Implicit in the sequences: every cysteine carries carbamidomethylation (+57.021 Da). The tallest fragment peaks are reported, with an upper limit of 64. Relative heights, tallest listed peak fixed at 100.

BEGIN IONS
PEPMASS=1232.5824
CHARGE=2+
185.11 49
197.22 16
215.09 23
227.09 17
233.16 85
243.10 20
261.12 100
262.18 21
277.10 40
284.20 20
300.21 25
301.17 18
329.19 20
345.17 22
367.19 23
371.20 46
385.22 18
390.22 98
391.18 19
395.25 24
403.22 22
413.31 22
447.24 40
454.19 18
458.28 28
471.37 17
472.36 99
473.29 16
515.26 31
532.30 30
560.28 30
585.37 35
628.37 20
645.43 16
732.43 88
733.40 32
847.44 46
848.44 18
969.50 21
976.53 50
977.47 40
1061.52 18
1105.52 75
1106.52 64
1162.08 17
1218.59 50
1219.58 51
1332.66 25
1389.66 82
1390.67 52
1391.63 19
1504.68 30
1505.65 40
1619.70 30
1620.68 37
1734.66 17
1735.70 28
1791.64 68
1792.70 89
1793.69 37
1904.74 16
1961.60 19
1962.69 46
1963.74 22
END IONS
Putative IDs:
1) IFELGLGDDDGNLEEDFITWR(+10)	firm, 99%
Monoisotopic mass: 2463.1470 Da
Precursor mass error: +1.3 ppm
Backbone bonds with an ion: 18 of 20
Species: Homo sapiens
Measured neutral mass: 2463.150 Da
Order not shown by the fragments: I1-F2, L4-G5
Matched peaks: y(1) = 185.11, y(2) = 371.20, y(3) = 472.36, y(4) = 585.37, y(5) = 732.43, y(6) = 847.44, y(7) = 976.53, y(8) = 1105.52, y(9) = 1218.59, y(10) = 1332.66, y(11) = 1389.66, y(12) = 1504.68, y(13) = 1619.70, y(14) = 1734.66, y(15) = 1791.64, y(16) = 1904.74, b(2) = 261.12, b(3) = 390.22, b(5) = 560.28, y(3)-H2O = 454.19, b(2)-H2O = 243.10, a(2) = 233.16, a(5) = 532.30, a(6) = 645.43, b(3) iso1 = 391.18, y(3) iso1 = 473.29, y(5) iso1 = 733.40, y(6) iso1 = 848.44, y(8) iso1 = 1106.52, y(11) iso1 = 1390.67, y(13) iso1 = 1620.68, y(15) iso1 = 1792.70

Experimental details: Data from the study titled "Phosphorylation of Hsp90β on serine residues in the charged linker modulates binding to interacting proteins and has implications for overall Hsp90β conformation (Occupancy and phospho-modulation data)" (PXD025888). The sample derives from Homo sapiens. Which instrument? Orbitrap Fusion. Expect fragment mass errors of up to 0.5 m/z.